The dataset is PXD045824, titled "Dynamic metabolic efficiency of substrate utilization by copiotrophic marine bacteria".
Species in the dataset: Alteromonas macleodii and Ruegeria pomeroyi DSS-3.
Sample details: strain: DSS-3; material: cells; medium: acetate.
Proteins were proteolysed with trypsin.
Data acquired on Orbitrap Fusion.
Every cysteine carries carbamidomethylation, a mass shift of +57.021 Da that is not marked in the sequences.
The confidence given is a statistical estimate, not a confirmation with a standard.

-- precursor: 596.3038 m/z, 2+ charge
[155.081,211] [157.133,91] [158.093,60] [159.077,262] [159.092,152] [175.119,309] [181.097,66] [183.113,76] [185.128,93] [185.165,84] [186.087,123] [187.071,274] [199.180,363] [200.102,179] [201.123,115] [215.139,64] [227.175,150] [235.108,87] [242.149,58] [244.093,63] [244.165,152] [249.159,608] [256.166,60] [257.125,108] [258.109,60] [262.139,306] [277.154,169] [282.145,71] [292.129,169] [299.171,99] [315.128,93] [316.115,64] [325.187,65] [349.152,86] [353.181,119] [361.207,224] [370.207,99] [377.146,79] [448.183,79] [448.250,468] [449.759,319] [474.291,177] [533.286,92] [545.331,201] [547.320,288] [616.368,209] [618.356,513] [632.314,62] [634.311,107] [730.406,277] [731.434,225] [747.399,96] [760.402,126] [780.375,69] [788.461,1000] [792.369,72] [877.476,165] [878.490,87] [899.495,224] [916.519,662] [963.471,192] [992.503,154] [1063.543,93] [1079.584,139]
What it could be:
#1 GAADFNAALVDK | confident
Chemical formula: C52H82N14O18 | Calculated mass: 1190.5932 Da | Explained intensity: 18% | Bonds covered: 9 of 11 | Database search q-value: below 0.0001 | From protein: Sulfonate ABC transporter, periplasmic sulfonate-binding protein (SPO3620, Q5LME3) | Precursor neutral mass: 1190.593 Da
Ion assignments:
- 200.10: b3
- 262.14: y2
- 315.13: b4
- 361.21: y3
- 474.29: y4
- 545.33: y5
- 616.37: y6
- 730.41: y7
- 877.48: y8
- 992.50: y9
- 1063.54: y10
Likely interfering peptide: IYQGLAVSVSR, 2+, precursor 596.84. Ions: y1 175.12, b2 277.15, y4 448.25, y5 547.32, y6 618.36, y8 788.46, y9 916.52, y10 1079.58